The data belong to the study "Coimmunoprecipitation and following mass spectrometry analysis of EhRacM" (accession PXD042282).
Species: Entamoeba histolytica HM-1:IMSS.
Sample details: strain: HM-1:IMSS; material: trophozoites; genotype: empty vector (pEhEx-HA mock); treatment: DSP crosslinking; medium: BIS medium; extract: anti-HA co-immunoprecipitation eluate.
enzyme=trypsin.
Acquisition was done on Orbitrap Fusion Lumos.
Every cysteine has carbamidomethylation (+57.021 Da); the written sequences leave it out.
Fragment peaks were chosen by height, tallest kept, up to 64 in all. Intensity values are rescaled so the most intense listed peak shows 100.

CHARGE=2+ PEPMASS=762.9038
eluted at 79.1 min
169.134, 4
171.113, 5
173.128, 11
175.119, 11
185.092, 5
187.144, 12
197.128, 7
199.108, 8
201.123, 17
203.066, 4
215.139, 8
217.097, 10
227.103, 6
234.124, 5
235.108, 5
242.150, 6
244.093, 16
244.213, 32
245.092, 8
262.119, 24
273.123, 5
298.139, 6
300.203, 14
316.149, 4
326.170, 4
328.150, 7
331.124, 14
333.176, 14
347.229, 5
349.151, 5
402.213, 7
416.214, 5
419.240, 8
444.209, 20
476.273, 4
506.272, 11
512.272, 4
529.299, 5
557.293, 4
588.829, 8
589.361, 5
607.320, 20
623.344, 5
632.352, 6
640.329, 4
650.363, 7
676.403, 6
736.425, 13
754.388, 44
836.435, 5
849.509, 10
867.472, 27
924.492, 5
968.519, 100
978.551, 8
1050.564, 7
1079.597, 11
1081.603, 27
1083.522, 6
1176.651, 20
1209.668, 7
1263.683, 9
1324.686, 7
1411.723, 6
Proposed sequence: LSDQITLFTSPFR
How sure: 99%
Mods: none | Formula: C70H109N17O21 | Error: -3.5 ppm | Share of listed intensity explained: 58% | Cleavages seen: 11 of 12 | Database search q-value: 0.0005 | Organism: Entamoeba histolytica
Annotation: 175.119 [y1]; 419.240 [y3]; 506.272 [y4]; 607.320 [y5]; 754.388 [y6]; 867.472 [y7]; 968.519 [y8]; 1081.603 [y9]; 1209.668 [y10]; 1324.686 [y11]; 1411.723 [y12]; 201.123 [b2]; 316.149 [b3]; 444.209 [b4]; 557.293 [b5]; 402.213 [y3-17]; 298.139 [b3-18]; 640.329 [b6-18]; 173.128 [a2]; 416.214 [a4]; 529.299 [a5]; 185.092 [internal-SP]; 187.144 [internal-IT-28]; 197.128 [internal-IT-18]; 203.066 [internal-SD]; 215.139 [internal-IT]; 242.150 [internal-QI]; 244.093 [internal-DQ]; 331.124 [internal-SDQ]
Probably mixed in: FNSPTEIFLETVK, 2+, precursor 762.90. Ions: 262.119 [b2]; 347.229 [y3]; 349.151 [b3]; 476.273 [y4]; 736.425 [y6]; 849.509 [y7]; 978.551 [y8]; 1079.597 [y9]; 1176.651 [y10]; 1263.683 [y11]